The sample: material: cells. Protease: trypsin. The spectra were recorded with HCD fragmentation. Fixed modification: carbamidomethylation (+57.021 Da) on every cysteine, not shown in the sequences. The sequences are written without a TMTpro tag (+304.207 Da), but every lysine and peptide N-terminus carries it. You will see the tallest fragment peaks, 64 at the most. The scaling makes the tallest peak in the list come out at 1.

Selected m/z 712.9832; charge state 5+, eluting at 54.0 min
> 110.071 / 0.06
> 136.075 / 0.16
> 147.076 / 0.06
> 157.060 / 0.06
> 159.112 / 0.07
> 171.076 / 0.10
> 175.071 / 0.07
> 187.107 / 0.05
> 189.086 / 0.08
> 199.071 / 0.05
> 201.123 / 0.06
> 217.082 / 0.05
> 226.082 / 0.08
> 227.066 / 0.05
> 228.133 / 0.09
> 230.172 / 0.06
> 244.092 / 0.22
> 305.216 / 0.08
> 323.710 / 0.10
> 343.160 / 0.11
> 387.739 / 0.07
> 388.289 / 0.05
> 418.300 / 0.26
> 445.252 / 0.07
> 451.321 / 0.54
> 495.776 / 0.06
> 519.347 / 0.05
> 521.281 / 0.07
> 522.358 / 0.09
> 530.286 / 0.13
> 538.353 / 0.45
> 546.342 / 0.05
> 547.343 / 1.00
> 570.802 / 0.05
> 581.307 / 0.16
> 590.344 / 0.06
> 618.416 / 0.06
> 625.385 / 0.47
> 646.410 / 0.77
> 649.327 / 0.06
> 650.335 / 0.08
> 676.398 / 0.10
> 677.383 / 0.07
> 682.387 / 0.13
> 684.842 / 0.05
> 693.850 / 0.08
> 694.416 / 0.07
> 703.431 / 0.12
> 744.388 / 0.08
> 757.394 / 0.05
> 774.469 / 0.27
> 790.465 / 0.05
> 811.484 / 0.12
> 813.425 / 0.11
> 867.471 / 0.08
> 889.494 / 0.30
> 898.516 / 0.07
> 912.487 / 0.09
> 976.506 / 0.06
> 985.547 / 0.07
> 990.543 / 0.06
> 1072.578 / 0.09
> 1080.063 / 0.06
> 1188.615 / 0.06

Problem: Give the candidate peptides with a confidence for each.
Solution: IEVQDTSGGTTALRPSASTQALSSSVSSSK
Confidence: very high
Runners-up: n/a

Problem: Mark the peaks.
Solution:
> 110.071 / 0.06 [?]
> 136.075 / 0.16 [?]
> 147.076 / 0.06 [SS-CO internal]
> 157.060 / 0.06 [SS-H2O internal]
> 159.112 / 0.07 [SV-CO internal]
> 171.076 / 0.10 [TS-H2O internal]
> 175.071 / 0.07 [SS internal]
> 187.107 / 0.05 [SV internal]
> 189.086 / 0.08 [TS internal]
> 199.071 / 0.05 [DT-H2O internal]
> 201.123 / 0.06 [LS internal]
> 217.082 / 0.05 [DT internal]
> 226.082 / 0.08 [?]
> 227.066 / 0.05 [?]
> 228.133 / 0.09 [VQ internal]
> 230.172 / 0.06 [?]
> 244.092 / 0.22 [QD internal]
> 305.216 / 0.08 [whole tag]
> 323.710 / 0.10 [?]
> 343.160 / 0.11 [VQD internal]
> 387.739 / 0.07 [?]
> 388.289 / 0.05 [?]
> 418.300 / 0.26 [b1+]
> 445.252 / 0.07 [?]
> 451.321 / 0.54 [y1+]
> 495.776 / 0.06 [?]
> 519.347 / 0.05 [a2+]
> 521.281 / 0.07 [?]
> 522.358 / 0.09 [?]
> 530.286 / 0.13 [?]
> 538.353 / 0.45 [y2+]
> 546.342 / 0.05 [?]
> 547.343 / 1.00 [b2+]
> 570.802 / 0.05 [?]
> 581.307 / 0.16 [?]
> 590.344 / 0.06 [?]
> 618.416 / 0.06 [a3+]
> 625.385 / 0.47 [y3+]
> 646.410 / 0.77 [b3+]
> 649.327 / 0.06 [?]
> 650.335 / 0.08 [?]
> 676.398 / 0.10 [?]
> 677.383 / 0.07 [?]
> 682.387 / 0.13 [?]
> 684.842 / 0.05 [?]
> 693.850 / 0.08 [?]
> 694.416 / 0.07 [?]
> 703.431 / 0.12 [?]
> 744.388 / 0.08 [?]
> 757.394 / 0.05 [?]
> 774.469 / 0.27 [b4+]
> 790.465 / 0.05 [?]
> 811.484 / 0.12 [y5+]
> 813.425 / 0.11 [?]
> 867.471 / 0.08 [b14++]
> 889.494 / 0.30 [b5+]
> 898.516 / 0.07 [y6+]
> 912.487 / 0.09 [?]
> 976.506 / 0.06 [?]
> 985.547 / 0.07 [y7+]
> 990.543 / 0.06 [b6+]
> 1072.578 / 0.09 [y8+]
> 1080.063 / 0.06 [b19-H2O++]
> 1188.615 / 0.06 [b21++]
Looks chimeric with: ADVLSGENAYMCAK (3+), giving 522.358 -> y2+, 590.344 -> b3+, 682.387 -> y3+, 703.431 -> b4+, 790.465 -> b5+, 813.425 -> y4+